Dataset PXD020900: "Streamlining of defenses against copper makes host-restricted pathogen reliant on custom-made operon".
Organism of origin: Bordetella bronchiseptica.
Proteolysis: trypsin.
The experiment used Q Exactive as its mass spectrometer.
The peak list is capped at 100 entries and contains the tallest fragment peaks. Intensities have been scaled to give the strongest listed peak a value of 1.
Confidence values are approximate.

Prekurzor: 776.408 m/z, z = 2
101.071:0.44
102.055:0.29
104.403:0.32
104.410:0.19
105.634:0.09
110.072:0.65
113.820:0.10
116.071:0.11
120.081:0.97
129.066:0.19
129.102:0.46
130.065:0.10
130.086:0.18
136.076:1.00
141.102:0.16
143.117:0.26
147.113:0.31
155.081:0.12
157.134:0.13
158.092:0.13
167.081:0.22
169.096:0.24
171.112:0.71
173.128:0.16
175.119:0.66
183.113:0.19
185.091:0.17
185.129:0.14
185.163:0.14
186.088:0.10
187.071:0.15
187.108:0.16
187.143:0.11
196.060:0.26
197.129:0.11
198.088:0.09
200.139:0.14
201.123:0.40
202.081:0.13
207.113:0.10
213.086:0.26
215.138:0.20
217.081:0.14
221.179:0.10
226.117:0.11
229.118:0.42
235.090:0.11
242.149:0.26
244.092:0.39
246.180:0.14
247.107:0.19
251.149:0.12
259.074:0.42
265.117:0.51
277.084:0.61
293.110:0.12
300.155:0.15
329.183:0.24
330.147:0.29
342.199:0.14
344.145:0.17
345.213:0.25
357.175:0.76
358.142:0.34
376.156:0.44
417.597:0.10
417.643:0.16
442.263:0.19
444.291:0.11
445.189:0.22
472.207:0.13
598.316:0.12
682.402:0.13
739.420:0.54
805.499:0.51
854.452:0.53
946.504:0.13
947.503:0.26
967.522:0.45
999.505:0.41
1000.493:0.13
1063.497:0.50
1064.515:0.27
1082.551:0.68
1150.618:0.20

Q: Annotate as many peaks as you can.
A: y1 +R 175.119, y4 +AVV 444.291, y6 +HT 682.402, y7 +G 739.420, y8 +D 854.452, y9 +I 967.522, y10 +D 1082.551, y11 2+ +I 598.316, b2 +LG 171.112, b3 +A 242.149, b4 +D 357.175, y1-NH3 158.092, a2 143.117, a4 329.183, internal GAD 244.092, internal ADI 300.155, internal IDI 342.199, internal DID 344.145, Imm-H 110.072

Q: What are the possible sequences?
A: {"LGADIDIDGHTAVVR": "firm"}

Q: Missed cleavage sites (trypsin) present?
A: Zero.

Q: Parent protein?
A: UDP-N-acetylglucosamine 1-carboxyvinyltransferase (murA, Q7WDY6), residues 341 to 355.